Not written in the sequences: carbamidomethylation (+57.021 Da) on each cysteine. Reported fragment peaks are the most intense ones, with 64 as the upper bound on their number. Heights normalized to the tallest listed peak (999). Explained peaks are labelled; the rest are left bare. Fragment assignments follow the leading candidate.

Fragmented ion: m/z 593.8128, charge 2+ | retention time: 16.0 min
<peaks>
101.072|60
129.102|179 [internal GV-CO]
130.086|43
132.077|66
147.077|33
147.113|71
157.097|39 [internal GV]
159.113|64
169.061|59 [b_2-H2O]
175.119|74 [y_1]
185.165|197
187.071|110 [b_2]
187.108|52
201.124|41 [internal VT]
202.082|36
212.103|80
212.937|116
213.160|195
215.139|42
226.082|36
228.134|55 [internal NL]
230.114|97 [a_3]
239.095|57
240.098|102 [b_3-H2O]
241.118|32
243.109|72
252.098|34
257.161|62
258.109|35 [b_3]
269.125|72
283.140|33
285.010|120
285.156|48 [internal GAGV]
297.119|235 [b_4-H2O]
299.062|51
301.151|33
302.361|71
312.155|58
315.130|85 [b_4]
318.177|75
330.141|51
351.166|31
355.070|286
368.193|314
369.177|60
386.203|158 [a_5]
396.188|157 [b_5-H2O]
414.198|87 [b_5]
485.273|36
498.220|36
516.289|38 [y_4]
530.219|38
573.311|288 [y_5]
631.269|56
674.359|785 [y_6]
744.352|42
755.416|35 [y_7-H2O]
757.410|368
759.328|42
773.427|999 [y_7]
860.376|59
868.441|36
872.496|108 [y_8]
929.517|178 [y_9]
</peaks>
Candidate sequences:
  EGAGVVTGNNLR | 0.50
  EGAGVVTGNNIR | 0.50
The I/L forms fit the peaks equally well.

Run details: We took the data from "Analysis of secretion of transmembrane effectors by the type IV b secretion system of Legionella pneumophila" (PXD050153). In terms of species, the sample is from Legionella pneumophila. Cleavage enzyme: trypsin. Spectra were acquired by HCD fragmentation; the instrument was Q Exactive.